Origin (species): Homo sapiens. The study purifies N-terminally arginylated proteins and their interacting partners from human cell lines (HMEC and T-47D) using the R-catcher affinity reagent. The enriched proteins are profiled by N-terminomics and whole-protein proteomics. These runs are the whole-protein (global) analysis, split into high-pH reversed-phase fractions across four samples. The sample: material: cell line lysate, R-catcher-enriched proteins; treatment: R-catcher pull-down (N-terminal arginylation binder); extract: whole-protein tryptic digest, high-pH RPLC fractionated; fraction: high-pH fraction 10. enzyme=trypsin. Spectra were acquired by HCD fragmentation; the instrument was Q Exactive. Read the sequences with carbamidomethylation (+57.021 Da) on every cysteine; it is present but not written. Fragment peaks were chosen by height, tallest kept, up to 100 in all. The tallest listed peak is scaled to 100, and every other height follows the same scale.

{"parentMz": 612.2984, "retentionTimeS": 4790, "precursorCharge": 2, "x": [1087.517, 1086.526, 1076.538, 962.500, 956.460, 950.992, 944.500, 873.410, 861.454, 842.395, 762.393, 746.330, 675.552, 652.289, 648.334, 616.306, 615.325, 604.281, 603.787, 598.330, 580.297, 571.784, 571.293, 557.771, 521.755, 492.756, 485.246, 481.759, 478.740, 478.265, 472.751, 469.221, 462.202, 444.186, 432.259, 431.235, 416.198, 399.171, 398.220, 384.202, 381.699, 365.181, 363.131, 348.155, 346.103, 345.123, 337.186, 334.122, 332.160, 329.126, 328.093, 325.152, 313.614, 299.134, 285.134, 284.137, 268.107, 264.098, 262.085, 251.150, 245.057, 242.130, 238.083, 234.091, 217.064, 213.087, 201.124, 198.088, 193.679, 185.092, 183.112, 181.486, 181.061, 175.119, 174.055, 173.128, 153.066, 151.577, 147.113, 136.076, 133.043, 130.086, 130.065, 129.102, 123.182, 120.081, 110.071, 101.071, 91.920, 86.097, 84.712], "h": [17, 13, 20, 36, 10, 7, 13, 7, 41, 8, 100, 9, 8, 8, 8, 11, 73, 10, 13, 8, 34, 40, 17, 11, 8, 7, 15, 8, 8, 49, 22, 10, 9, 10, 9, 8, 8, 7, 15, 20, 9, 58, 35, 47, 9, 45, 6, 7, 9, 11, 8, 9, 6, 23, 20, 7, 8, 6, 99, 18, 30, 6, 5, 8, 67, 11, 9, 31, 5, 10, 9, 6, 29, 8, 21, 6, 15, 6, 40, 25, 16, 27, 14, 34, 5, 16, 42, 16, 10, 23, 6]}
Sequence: M[Oxidation]NTVFHIW[Dioxidation]K
Est. probability: 90%
PTMs: oxidation on M1 and dioxidation on W8
Calculated mass: 1222.5805 Da
Precursor mass error: +1.4 ppm
Matched intensity: 66%
Cleavages seen: 8 of 8
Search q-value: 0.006
From protein: Protein NipSnap homolog 3A (NIPSNAP3A, Q9UFN0)
Species: Homo sapiens
Residues whose order the peaks leave open: none
Fragment annotation: 147.113 is y_1; 365.181 is y_2; 478.265 is y_3; 615.325 is y_4; 762.393 is y_5; 381.699 is y_5(2+); 861.454 is y_6; 431.235 is y_6(2+); 962.500 is y_7; 481.759 is y_7(2+); 1076.538 is y_8; 262.085 is b_2; 363.131 is b_3; 462.202 is b_4; 746.330 is b_6; 129.102 is y_1-H2O; 130.086 is y_1-NH3; 348.155 is y_2-NH3; 944.500 is y_7-H2O; 472.751 is y_7-H2O(2+); 198.088 is b_2-CH4SO; 245.057 is b_2-NH3; 299.134 is b_3-CH4SO; 345.123 is b_3-H2O; 346.103 is b_3-NH3; 444.186 is b_4-H2O; 842.395 is b_7-NH3; 234.091 is a_2; 580.297 is parent-CH4SO(2+); 603.787 is parent-NH3(2+); 173.128 is int TV-CO; 183.112 is int TV-H2O; 201.124 is int TV; 251.150 is int HI; 285.134 is int FH; 332.160 is int IW[Dioxidation]; 384.202 is int VFH; 398.220 is int FHI; 469.221 is int HIW[Dioxidation]; 86.097 is imm. L/I; 110.071 is imm. H; 120.081 is imm. F